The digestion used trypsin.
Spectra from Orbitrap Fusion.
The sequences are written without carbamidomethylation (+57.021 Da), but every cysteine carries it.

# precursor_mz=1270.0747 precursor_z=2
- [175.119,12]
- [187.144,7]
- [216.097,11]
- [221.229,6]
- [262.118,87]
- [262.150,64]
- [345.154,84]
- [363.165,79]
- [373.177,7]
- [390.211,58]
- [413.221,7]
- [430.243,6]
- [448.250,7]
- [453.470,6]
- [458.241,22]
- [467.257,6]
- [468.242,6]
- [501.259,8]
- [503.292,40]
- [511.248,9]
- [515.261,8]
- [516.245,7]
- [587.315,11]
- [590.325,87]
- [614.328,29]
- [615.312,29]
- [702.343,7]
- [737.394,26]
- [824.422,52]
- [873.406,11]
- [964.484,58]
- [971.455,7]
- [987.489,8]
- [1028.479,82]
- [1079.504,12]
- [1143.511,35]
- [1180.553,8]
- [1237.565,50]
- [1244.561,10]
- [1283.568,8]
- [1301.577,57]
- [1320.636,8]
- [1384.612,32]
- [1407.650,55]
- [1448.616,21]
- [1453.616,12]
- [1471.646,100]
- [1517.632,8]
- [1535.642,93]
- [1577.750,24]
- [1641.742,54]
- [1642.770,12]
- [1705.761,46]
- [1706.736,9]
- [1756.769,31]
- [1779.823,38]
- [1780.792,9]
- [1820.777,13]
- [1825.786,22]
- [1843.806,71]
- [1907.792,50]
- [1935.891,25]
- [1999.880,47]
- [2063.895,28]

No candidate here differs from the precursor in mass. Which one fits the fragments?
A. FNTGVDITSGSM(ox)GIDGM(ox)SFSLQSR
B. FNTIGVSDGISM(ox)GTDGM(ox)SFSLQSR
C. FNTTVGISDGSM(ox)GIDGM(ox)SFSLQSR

The answer is FNTIGVSDGISM(ox)GTDGM(ox)SFSLQSR, option B.

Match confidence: almost certain
Fragment assignments: 175.119 = y1, 216.097 = int(NT), 262.118 = b2, 262.150 = y2, 345.154 = b3-H2O, 363.165 = b3, 373.177 = y3-NH3, 390.211 = y3, 458.241 = b4-H2O, 503.292 = y4, 515.261 = b5-H2O, 516.245 = b5-NH3, 590.325 = y5, 614.328 = b6-H2O, 615.312 = b6-NH3, 702.343 = b7-NH3, 737.394 = y6, 824.422 = y7, 873.406 = b9-H2O, 964.484 = y9-CH4SO, 971.455 = y8, 1028.479 = y9, 1079.504 = y10-CH4SO, 1143.511 = y10, 1180.553 = y11-CH4SO, 1244.561 = y11, 1283.568 = y12-H2O, 1301.577 = y12, 1384.612 = y13-CH4SO, 1448.616 = y13, 1471.646 = y14-CH4SO, 1517.632 = y14-H2O, 1535.642 = y14, 1641.742 = y16-CH4SO, 1705.761 = y16, 1756.769 = y17-CH4SO, 1820.777 = y17, 1843.806 = y18-CH4SO, 1907.792 = y18, 2063.895 = y20